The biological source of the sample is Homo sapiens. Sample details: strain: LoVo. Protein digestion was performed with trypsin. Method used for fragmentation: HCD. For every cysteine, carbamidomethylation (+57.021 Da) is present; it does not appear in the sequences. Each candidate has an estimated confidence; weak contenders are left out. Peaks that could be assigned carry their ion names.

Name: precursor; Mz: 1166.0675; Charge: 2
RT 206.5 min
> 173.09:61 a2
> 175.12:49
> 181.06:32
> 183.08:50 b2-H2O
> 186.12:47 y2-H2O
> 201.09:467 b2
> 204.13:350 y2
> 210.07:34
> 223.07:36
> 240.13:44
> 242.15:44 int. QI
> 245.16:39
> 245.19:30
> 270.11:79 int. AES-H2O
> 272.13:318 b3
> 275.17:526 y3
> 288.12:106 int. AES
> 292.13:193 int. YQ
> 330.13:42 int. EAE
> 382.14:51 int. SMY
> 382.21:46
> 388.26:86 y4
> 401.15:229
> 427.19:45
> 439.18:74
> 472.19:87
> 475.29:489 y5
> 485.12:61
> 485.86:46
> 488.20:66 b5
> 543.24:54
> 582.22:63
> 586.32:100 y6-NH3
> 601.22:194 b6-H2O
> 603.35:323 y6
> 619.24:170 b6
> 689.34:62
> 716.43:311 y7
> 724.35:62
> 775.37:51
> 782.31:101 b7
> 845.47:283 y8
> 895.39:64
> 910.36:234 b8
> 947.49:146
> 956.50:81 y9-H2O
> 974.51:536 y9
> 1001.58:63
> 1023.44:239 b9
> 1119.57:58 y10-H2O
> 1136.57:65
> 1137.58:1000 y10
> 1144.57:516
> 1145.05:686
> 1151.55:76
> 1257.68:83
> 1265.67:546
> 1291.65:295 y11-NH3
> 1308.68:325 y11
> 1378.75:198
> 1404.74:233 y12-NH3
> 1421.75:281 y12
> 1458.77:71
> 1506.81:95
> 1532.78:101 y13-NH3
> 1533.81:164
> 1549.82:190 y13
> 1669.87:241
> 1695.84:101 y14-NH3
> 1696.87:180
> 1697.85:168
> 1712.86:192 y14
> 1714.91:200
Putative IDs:
- AEAESMYQIK[Carbamyl]YEELQSLAGK | very strong, 99%
Calculated mass: 2330.1100 Da
Backbone bonds with an ion: 16 of 19